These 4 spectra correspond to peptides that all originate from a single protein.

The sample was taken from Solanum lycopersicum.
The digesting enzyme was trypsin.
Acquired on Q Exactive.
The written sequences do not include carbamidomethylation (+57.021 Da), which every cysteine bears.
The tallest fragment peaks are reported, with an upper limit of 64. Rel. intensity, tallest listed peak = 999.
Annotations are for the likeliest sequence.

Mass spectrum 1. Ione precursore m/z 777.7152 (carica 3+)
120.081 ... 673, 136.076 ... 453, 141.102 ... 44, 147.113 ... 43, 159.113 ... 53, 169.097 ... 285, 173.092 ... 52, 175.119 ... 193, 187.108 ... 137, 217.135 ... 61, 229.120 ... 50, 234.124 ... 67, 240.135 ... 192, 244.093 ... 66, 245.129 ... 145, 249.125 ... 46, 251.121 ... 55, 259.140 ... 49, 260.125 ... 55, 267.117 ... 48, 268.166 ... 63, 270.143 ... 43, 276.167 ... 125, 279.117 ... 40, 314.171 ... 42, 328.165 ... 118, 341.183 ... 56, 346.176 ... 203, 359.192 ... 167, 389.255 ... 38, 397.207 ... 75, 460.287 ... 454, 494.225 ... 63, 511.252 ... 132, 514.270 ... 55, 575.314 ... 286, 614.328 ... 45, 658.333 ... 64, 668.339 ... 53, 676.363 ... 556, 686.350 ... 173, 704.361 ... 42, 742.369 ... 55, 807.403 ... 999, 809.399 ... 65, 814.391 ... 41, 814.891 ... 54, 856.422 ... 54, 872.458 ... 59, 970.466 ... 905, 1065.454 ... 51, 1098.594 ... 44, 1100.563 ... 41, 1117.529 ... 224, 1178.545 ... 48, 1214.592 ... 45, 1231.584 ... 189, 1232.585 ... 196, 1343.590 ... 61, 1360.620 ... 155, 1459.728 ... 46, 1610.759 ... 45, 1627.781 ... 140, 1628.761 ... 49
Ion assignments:
  175.119 y1
  276.167 y2
  389.255 y3
  460.287 y4
  575.314 y5
  676.363 y6
  807.403 y7
  970.466 y8
  1117.529 y9
  1231.584 y10
  1360.620 y11
  1627.781 y14
  814.391 y14++
  187.108 b2
  359.192 b4
  704.361 b7
  872.458 b9
  1100.563 b11
  259.140 y2-NH3
  1343.590 y11-NH3
  1610.759 y14-NH3
  169.097 b2-H2O
  240.135 b3-H2O
  341.183 b4-H2O
  686.350 b7-H2O
  159.113 a2
  173.092 int AT
  217.135 int PF-CO
  229.120 int VE
  244.093 int EN
  245.129 int PF
  249.125 int FT
  260.125 int SAT
  268.166 int PAV
  270.143 int ATP
  328.165 int TPF-H2O
  346.176 int TPF
  397.207 int PAVE
  511.252 int PAVEN
  514.270 int PFTPA
  120.081 immonium F
  136.076 immonium Y
  814.891 y14++ iso1
  1232.585 y10 iso1
Sequence: VSATPFTPAVENFYMTDAITR
Probability: 99%

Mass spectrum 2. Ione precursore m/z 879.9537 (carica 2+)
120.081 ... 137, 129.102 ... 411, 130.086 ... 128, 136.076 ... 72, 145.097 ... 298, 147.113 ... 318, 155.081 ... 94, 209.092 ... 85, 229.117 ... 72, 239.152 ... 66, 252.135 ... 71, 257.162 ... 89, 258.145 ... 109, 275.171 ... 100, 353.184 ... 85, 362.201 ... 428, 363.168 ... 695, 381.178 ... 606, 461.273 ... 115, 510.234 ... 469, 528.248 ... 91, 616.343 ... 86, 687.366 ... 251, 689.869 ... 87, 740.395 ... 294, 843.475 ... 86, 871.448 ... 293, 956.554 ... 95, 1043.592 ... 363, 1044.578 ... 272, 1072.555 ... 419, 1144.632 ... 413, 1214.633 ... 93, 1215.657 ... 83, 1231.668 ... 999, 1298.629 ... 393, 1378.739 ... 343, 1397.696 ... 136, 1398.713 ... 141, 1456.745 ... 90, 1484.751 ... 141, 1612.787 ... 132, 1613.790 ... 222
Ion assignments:
  147.113 y1
  275.171 y2
  362.201 y3
  461.273 y4
  687.366 y6
  843.475 y7
  956.554 y8
  1043.592 y9
  1144.632 y10
  1231.668 y11
  616.343 y11++
  1378.739 y12
  689.869 y12++
  740.395 y13++
  209.092 b2
  381.178 b4
  528.248 b5
  1072.555 b10
  1298.629 b12
  1397.696 b13
  1484.751 b14
  1612.787 b15
  129.102 y1-H2O
  130.086 y1-NH3
  257.162 y2-H2O
  258.145 y2-NH3
  1214.633 y11-NH3
  363.168 b4-H2O
  510.234 b5-H2O
  252.135 a3
  353.184 a4
  1456.745 a14
  871.448 precursor-NH3++
  229.117 int EV
  120.081 immonium F
  1613.790 b15 iso1
Sequence: (-17.03)-QPATFSTSLRPEVSQK
Probability: 99%

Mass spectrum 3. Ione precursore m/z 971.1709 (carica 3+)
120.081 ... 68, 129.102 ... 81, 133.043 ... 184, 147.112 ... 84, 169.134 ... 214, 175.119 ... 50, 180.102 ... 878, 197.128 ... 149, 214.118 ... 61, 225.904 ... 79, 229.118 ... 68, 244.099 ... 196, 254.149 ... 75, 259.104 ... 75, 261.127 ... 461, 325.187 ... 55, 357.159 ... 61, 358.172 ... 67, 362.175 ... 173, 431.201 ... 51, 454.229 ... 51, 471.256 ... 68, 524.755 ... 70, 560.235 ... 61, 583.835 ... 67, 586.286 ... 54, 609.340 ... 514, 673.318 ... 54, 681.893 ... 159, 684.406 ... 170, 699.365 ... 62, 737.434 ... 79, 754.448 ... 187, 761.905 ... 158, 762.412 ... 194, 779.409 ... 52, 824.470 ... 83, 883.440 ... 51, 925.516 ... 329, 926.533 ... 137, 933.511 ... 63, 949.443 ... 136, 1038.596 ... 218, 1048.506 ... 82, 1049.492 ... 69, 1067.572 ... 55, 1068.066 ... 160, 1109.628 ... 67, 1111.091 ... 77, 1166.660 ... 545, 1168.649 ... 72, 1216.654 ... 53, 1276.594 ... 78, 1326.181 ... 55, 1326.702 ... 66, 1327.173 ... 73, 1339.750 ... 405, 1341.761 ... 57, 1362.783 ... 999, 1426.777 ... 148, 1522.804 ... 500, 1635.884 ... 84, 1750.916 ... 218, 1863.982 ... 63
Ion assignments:
  147.112 y1
  609.340 y5
  737.434 y6
  824.470 y7
  925.516 y8
  1038.596 y9
  1109.628 y10
  1166.660 y11
  583.835 y11++
  1362.783 y13
  681.893 y13++
  1522.804 y14
  761.905 y14++
  1635.884 y15
  1750.916 y16
  1863.982 y17
  1067.572 y20++
  1111.091 y21++
  1326.181 y25++
  261.127 b2
  362.175 b3
  949.443 b9
  1048.506 b10
  1276.594 b12
  129.102 y1-H2O
  197.128 b2-CH4SO
  431.201 b4-H2O
  560.235 b5-H2O
  673.318 b6-H2O
  214.118 int NV
  229.118 int ID
  254.149 int PVG
  259.104 int SGN
  325.187 int PVGA
  357.159 int CPV
  358.172 int SGNV
  120.081 immonium F
  133.043 immonium C(cam)
  762.412 y14++ iso1
Sequence: LM(+15.99)TSELSGNVIDICPVGALTSKPFAFK
Probability: 99%

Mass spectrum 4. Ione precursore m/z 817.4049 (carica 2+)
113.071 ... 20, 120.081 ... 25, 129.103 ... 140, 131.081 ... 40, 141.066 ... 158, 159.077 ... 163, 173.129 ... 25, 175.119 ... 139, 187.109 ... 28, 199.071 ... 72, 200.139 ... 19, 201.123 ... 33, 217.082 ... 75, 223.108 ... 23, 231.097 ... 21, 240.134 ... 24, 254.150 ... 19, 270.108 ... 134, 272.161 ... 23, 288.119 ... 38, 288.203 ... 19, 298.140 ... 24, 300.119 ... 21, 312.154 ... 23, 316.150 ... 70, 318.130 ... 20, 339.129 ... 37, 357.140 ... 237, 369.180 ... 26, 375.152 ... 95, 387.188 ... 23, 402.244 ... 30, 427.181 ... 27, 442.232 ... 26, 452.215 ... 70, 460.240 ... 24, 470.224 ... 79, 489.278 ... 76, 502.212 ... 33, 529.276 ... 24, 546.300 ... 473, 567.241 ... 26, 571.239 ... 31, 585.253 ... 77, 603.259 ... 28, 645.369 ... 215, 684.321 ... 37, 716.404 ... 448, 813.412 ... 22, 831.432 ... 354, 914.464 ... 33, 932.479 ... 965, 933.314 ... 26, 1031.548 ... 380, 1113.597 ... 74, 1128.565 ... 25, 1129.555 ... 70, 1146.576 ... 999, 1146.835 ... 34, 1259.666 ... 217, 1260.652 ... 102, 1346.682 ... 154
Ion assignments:
  175.119 y1
  288.203 y2
  402.244 y3
  489.278 y4
  546.300 y5
  645.369 y6
  716.404 y7
  831.432 y8
  932.479 y9
  1031.548 y10
  1146.576 y11
  1259.666 y12
  1346.682 y13
  159.077 b2
  288.119 b3
  375.152 b4
  603.259 b6
  529.276 y5-NH3
  914.464 y9-H2O
  1128.565 y11-H2O
  1129.555 y11-NH3
  141.066 b2-H2O
  270.108 b3-H2O
  357.140 b4-H2O
  470.224 b5-H2O
  585.253 b6-H2O
  684.321 b7-H2O
  131.081 a2
  173.129 int SI-CO
  199.071 int ES-H2O
  201.123 int SI
  217.082 int ES
  231.097 int TE
  298.140 int SID-H2O
  300.119 int TES-H2O
  316.150 int SID
  318.130 int TES
  387.188 int VTDA
Sequence: GTESIDVTDAVGSNIR
Probability: 99%

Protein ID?
NADH dehydrogenase [ubiquinone] iron-sulfur protein 1, mitochondrial (LOC101263481, A0A3Q7JJ90).

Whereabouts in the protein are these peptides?
LMTSELSGNVIDICPVGALTSKPFAFK (250-276), GTESIDVTDAVGSNIR (284-299), QPATFSTSLRPEVSQK (689-704), VSATPFTPAVENFYMTDAITR (705-725).

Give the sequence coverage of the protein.
Sequence coverage is 11% (80 of 739 residues).